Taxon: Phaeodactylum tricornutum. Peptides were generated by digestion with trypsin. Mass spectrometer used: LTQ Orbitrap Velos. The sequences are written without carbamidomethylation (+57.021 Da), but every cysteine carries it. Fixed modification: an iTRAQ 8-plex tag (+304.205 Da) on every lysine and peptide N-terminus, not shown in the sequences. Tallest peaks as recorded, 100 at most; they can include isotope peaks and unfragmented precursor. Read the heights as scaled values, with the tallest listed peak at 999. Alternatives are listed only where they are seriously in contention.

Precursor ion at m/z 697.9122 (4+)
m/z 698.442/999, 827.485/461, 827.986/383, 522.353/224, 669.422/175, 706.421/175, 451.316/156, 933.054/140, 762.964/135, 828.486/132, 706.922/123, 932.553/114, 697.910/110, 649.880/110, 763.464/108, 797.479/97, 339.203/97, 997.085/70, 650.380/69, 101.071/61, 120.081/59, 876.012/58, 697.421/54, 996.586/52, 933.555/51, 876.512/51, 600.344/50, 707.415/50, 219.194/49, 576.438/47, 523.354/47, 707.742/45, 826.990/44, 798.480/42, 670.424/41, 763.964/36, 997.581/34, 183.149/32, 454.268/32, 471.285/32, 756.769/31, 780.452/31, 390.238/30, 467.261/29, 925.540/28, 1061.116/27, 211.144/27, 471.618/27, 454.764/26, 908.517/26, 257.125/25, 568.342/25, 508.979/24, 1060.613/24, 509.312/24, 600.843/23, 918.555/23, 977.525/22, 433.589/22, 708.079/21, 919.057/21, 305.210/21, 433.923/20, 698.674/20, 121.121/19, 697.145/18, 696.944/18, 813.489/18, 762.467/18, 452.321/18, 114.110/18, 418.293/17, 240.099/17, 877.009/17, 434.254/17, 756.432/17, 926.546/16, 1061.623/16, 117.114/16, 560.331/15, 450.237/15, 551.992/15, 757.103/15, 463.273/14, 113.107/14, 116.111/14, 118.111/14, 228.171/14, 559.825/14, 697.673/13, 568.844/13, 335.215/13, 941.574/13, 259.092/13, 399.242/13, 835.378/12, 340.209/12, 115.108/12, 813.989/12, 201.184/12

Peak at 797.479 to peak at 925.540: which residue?
A gap of 128.061 fits glutamine (Q), residue mass 128.059.

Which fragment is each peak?
y1 451.316, y2 522.353, y3 669.422, y3^2+ 335.215, y4 797.479, y4^2+ 399.242, y5 925.540, y5^2+ 463.273, y7^2+ 568.342, b5^2+ 600.344, b6^2+ 649.880, b7^2+ 706.421, b8^2+ 762.964, b9^2+ 827.485, b10^2+ 876.012, b11^2+ 932.553, b12^2+ 996.586, b13^2+ 1060.613, y4-NH3 780.452, y5-NH3 908.517, y5-NH3^2+ 454.764, y7-NH3^2+ 559.825, parent^4+ 697.910, internal-PL-CO 183.149, internal-PL 211.144, internal-QQ 257.125, internal-PLQ 339.203, internal-PLQQ 467.261, imm Q 101.071, whole tag 305.210, tag reporter 113.107, tag reporter 114.110, tag reporter 115.108, tag reporter 116.111, tag reporter 117.114, tag reporter 118.111, tag reporter 121.121, internal-PLQ M+1 340.209, y1 M+1 452.321, y2 M+1 523.354, y7-NH3^2+ M+1 560.331, y7^2+ M+1 568.844, b5^2+ M+1 600.843, b6^2+ M+1 650.380, y3 M+1 670.424, b7^2+ M+1 706.922, b8^2+ M+1 763.464, b8^2+ M+2 763.964, y4 M+1 798.480, b9^2+ M+1 827.986, b9^2+ M+2 828.486, b10^2+ M+1 876.512, b10^2+ M+2 877.009, y5 M+1 926.546, b11^2+ M+1 933.054, b11^2+ M+2 933.555, b12^2+ M+1 997.085, b12^2+ M+2 997.581, b13^2+ M+1 1061.116, b13^2+ M+2 1061.623

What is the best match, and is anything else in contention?
EGFKEVLIEPLQQFAK
Estimated confidence: 0.99
Competing matches: nothing close

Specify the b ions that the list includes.
b5, b6, b7, b8, b9, b10, b11, b12 and b13.

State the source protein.
Uncharacterized protein (PTTT1_LOCUS5232, A0A8J9WZ89), residues 6 to 21.

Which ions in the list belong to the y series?
y1, y2, y3, y4, y5 and y7.

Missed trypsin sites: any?
Yes: after K4 (1 in all).